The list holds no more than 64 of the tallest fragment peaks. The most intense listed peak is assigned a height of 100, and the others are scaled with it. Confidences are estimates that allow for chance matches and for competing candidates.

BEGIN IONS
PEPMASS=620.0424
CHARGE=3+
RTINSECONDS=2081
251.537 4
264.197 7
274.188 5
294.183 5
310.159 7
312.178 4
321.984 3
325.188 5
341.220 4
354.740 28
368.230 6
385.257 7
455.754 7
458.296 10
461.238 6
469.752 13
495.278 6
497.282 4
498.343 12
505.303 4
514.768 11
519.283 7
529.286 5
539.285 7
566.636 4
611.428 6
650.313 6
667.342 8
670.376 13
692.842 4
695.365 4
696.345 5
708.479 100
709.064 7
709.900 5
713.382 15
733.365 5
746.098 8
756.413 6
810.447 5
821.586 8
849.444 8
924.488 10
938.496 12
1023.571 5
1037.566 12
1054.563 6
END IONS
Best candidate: INKEDIPQVLPILPLR
Confidence: 99%
Mods: none | Formula: C86H148N22O23 | Theoretical neutral mass: 1857.1088 Da | Intensity explained: 56% | Bonds covered: 8 of 15 | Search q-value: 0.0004 | Peptide ends: one end was not made by the enzyme | Stretches of unproven order: I1-I6, P14-R16
Fragment assignments: 708.479 -> y6, 354.740 -> y6^2, 713.382 -> b6, 469.752 -> b8^2, 498.343 -> y4, 938.496 -> b8, 1037.566 -> b9, 519.283 -> b9^2, 385.257 -> y3, 611.428 -> y5, 368.230 -> y3-NH3, 461.238 -> b8-NH3^2, 696.345 -> b6-NH3, 325.188 -> int PQV, 810.447 -> b7, 695.365 -> b6-H2O, 341.220 -> int QVL

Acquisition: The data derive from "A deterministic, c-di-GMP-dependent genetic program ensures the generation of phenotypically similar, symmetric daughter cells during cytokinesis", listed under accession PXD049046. The analysed material came from Myxococcus xanthus. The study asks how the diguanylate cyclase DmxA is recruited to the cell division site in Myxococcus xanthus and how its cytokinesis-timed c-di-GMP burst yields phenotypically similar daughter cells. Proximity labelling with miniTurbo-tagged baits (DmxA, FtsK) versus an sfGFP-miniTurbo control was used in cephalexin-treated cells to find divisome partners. Cleavage enzyme: trypsin. Instrument and fragmentation method: Orbitrap Exploris 480, HCD.